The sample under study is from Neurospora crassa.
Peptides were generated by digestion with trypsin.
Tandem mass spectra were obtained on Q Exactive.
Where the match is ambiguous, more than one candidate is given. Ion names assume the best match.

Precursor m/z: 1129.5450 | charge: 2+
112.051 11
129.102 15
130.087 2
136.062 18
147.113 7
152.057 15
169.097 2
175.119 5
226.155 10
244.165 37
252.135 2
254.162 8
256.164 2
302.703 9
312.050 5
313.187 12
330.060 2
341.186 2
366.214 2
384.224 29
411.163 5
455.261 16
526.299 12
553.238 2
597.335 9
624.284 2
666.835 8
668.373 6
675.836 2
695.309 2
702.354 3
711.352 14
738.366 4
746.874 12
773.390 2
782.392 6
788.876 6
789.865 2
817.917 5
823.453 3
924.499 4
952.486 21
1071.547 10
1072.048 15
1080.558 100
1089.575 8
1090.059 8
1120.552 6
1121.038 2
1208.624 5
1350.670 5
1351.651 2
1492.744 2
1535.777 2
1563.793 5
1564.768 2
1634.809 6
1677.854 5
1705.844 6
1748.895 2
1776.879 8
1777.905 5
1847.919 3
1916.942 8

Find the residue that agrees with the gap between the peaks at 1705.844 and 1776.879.
Here the gap is 71.035, a match for alanine (A) with its residue mass of 71.037.

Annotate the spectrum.
147.113 is y1 +K; 244.165 is y2 +P; 411.163 is y3 +S[+79.9663]; 553.238 is y5 +AA; 624.284 is y6 +A; 695.309 is y7 +A; 254.162 is b2 +RP; 823.453 is b9; 952.486 is b10 +E; 1350.670 is b14; 675.836 is b14^2; 711.352 is b15^2 +A; 1492.744 is b16 +A; 746.874 is b16^2; 1563.793 is b17 +A; 782.392 is b17^2; 1634.809 is b18 +A; 817.917 is b18^2; 1705.844 is b19 +A; 1776.879 is b20 +A; 1847.919 is b21 +A; 129.102 is y1-H2O; 130.087 is y1-NH3; 226.155 is y2-H2O; 313.187 is y3-H3PO4; 384.224 is y4-H3PO4; 455.261 is y5-H3PO4; 526.299 is y6-H3PO4; 597.335 is y7-H3PO4; 668.373 is y8-H3PO4; 1208.624 is y14-H3PO4; 666.835 is b14-H2O^2; 702.354 is b15-H2O^2; 738.366 is b16-NH3^2; 773.390 is b17-H2O^2; 1916.942 is b22-H3PO4; 1535.777 is a17; 1677.854 is a19; 1748.895 is a20; 1080.558 is precursor-H3PO4^2; 1120.552 is precursor-H2O^2; 1121.038 is precursor-NH3^2; 169.097 is internal PA

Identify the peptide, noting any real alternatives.
RPSPAAATAEPATEAAAAAAAS[+79.9663]PK
Confidence: 99%

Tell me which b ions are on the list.
b2, b9, b10, b14, b15, b16, b17, b18, b19, b20 and b21.

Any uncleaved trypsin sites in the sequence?
Missed sites: 0.